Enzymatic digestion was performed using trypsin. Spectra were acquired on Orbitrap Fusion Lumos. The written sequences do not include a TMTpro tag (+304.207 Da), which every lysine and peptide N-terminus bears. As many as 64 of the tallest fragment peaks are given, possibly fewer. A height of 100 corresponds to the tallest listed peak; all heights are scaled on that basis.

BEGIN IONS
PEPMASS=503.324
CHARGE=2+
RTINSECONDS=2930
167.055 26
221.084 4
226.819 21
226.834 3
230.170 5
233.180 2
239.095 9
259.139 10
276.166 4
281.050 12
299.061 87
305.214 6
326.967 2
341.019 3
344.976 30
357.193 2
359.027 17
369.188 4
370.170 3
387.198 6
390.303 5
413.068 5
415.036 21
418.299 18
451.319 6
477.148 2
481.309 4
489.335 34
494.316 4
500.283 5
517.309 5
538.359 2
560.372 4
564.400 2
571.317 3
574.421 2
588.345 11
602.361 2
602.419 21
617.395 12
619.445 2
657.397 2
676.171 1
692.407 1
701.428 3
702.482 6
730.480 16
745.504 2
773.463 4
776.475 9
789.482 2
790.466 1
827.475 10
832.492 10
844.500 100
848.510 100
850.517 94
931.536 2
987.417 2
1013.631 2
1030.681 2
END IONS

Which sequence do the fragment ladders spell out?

The neutral mass calculated from the precursor m/z 503.324 and charge 2+ is 1004.633 Da.

Reading the y ions from the C-terminus, with water plus a proton (19.018) as the start:
y2 276.166: +257.148 = possibly R + T (order not shown)
y? 517.309: +241.143 = possibly L/I + Q (order not shown)
y? 588.345: +71.036 = A
Gap between the last y ion and the whole peptide (MH+): 417.30 = L/I with the terminal +304.21

b series, N-terminal end first, starting from the mass of a proton (1.007):
b1 418.299: +417.292 = L/I with the terminal +304.21
b2 489.335: +71.036 = A
b3 560.372: +71.037 = A
b4 617.395: +57.023 = G
b5 730.480: +113.085 = L/I
Gap from the last b ion to MH+ - H2O: 257.15 = possibly R + T (order not shown)

These singly charged ions give only part of the sequence: LAAGL<257.148>. Mass does not tell L from I, so L stands for either.

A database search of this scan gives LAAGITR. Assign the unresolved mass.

Gap 257.148 -> TR (257.149)
Total: 1004.630 Da calculated, 1004.633 Da from the precursor.

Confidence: fairly confident, 85%
Other contenders: LAAGLTR (doubtful, 15%)
Identified fragments under the best match:
mz,ion
259.14,y2-NH3
276.17,y2
305.21,whole tag
390.30,a1
418.30,b1
489.34,b2
494.32,parent-H2O++
500.28,y5-NH3
517.31,y5
560.37,b3
571.32,y6-NH3
588.35,y6
617.40,b4
702.48,a5
730.48,b5